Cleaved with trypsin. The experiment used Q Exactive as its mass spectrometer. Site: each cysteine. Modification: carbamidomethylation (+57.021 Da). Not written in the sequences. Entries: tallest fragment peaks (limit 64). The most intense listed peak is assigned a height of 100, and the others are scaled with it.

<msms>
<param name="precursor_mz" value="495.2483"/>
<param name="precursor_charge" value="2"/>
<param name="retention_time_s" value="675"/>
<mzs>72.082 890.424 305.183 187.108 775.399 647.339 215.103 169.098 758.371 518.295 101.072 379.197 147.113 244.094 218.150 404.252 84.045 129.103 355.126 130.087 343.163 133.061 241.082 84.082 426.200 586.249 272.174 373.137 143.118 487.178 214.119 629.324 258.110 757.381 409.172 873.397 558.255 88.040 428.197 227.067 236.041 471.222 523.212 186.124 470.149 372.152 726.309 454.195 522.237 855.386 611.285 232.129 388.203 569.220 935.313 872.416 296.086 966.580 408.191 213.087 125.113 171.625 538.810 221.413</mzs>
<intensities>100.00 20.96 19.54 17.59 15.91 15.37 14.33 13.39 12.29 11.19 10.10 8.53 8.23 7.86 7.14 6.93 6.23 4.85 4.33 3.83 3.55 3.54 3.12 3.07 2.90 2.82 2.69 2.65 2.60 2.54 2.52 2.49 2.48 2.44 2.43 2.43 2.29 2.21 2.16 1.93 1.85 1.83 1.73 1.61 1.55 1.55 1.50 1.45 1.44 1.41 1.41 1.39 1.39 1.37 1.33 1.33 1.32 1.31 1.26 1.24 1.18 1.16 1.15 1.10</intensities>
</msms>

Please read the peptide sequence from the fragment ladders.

From precursor m/z 495.2483 and charge 2+, the neutral mass comes to 988.482 Da.

y series from the C-terminal end, starting value H2O + H+ (19.018):
y1 147.113: +128.095 = K
y2 218.150: +71.037 = A
y3 305.183: +87.033 = S
y4 404.252: +99.069 = V
y5 518.295: +114.043 = N
y6 647.339: +129.044 = E
y7 775.399: +128.060 = Q
y8 890.424: +115.025 = D
Gap from the last y ion to MH+: 99.07 = V

b series, read from the N-terminus, starting from a proton (1.007):
b2 215.103: +214.096 = a gap consistent with D + V
b3 343.163: +128.060 = Q
b5 586.249: +243.086 = a gap consistent with D + Q, or E + N, or G + W

The matched sequence, VDQENVSAK, has a theoretical mass of 988.483 Da.

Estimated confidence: 99%
Assignments: y1 at 147.113 | y2 at 218.150 | y3 at 305.183 | y4 at 404.252 | y5 at 518.295 | y6 at 647.339 | y7 at 775.399 | y7²⁺ at 388.203 | y8 at 890.424 | b2 at 215.103 | b3 at 343.163 | b5 at 586.249 | y1-H2O at 129.103 | y1-NH3 at 130.087 | y6-H2O at 629.324 | y7-H2O at 757.381 | y7-NH3 at 758.371 | y7-H2O²⁺ at 379.197 | y8-H2O at 872.416 | y8-NH3 at 873.397 | b4-H2O at 454.195 | b5-NH3 at 569.220 | a2 at 187.108 | a5 at 558.255 | internal NV-CO at 186.124 | internal NV at 214.119 | internal DQ at 244.094 | internal QE at 258.110 | internal DQE-H2O at 355.126 | internal QEN at 372.152 | internal DQE at 373.137 | internal QENV at 471.222 | internal DQEN at 487.178 | imm V at 72.082 | imm E-H2O at 84.045 | imm K-NH3 at 84.082 | imm D at 88.040 | imm Q at 101.072